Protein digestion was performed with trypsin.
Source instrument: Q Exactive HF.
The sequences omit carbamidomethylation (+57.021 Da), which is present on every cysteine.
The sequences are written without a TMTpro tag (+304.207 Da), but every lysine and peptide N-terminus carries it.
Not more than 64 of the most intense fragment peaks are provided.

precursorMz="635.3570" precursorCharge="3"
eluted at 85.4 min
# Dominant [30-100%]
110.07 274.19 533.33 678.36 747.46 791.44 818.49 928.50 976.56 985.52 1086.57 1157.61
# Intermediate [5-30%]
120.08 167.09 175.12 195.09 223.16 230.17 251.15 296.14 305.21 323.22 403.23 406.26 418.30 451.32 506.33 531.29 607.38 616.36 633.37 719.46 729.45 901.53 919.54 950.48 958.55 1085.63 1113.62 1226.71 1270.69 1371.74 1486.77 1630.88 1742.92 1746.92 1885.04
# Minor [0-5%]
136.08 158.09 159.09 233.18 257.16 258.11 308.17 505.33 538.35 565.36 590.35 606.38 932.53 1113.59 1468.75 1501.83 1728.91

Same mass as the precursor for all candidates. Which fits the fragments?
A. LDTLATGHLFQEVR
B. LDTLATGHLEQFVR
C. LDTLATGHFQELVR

The answer is A. Ion types: b and y; matched: 23 for A, 20 for B and 18 for C.

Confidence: confident
Annotation: imm. H = 110.07 | y6+ = 791.44 | y5+ = 678.36 | y9+ = 1086.57 | y8+ = 985.52 | b4+ = 747.46 | y10+ = 1157.61 | y7+ = 928.50 | b7+ = 976.56 | b5+ = 818.49 | y2+ = 274.19 | b2+ = 533.33 | y1+ = 175.12 | a8+ = 1085.63 | b7-H2O+ = 958.55 | b8+ = 1113.62 | b3-H2O+ = 616.36 | y13+ = 1486.77 | y4+ = 531.29 | b6+ = 919.54 | imm. F = 120.08 | internal GH-CO = 167.09 | y11+ = 1270.69 | b1+ = 418.30 | b6-H2O+ = 901.53 | internal GH = 195.09 | a4+ = 719.46 | b4-H2O+ = 729.45 | cleaved tag = 305.21 | b9+ = 1226.71 | y12+ = 1371.74 | internal HL = 251.15 | internal HL-CO = 223.16 | internal TGH = 296.14 | y3+ = 403.23 | b12+ = 1630.88 | y13-H2O+ = 1468.75 | y1-NH3+ = 158.09 | a3+ = 606.38 | internal GHL = 308.17 | a2+ = 505.33 | y2-NH3+ = 257.16 | internal QE = 258.11 | b11+ = 1501.83